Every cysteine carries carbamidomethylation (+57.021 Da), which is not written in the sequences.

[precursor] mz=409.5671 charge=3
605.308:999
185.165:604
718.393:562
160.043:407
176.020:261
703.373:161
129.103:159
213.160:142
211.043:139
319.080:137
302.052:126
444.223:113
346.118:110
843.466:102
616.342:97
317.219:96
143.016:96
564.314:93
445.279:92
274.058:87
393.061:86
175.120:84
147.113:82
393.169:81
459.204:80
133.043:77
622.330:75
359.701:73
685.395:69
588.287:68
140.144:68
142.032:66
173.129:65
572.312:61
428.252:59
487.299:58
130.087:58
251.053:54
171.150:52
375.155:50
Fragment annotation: 175.12 y1 +R | 444.22 y4 +PGD | 572.31 y5 +K | 685.40 y6 +I | 843.47 y8 +SA | 564.31 y12 2+ | 129.10 a2
Ranked matches:
1) VGAGVSAIKPGDR	strong, 90%
Modified residues: none; Monoisotopic mass: 1225.6779 Da; Mass error: +1.3 ppm; Observed mass: 1225.679 Da; Residues whose order the peaks leave open: G2-V5, S6-A7, P10-D12

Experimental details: The protease here was trypsin. Instrument and fragmentation method: LTQ Orbitrap Elite, HCD.